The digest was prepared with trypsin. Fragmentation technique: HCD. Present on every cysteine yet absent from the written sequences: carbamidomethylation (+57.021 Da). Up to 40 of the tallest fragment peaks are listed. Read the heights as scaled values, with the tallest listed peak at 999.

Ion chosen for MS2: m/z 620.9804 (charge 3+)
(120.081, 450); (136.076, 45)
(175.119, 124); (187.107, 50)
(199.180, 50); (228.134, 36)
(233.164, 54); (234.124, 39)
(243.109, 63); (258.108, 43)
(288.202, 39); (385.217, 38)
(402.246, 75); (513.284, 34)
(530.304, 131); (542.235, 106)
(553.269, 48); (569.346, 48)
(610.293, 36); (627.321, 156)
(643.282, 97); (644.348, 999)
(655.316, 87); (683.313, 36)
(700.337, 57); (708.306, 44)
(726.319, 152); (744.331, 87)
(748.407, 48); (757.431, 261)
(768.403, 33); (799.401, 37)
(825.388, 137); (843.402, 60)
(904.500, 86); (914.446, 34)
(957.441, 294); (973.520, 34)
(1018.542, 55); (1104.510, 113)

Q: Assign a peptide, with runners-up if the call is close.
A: (+43.01)-DVFHTTVNFINQNLR, very strong

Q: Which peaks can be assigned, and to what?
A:
- y1, 175.12
- y2, 288.20
- y3, 402.25
- y4, 530.30
- y5, 644.35
- y6, 757.43
- y7, 904.50
- y8, 1018.54
- b2, 258.11
- b4, 542.24
- b5, 643.28
- b6, 744.33
- b7, 843.40
- b8, 957.44
- b9, 1104.51
- y3-NH3, 385.22
- y5-NH3, 627.32
- b6-H2O, 726.32
- b7-H2O, 825.39
- IN internal, 228.13
- NQ internal, 243.11
- imm(F), 120.08

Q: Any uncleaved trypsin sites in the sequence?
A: No, none.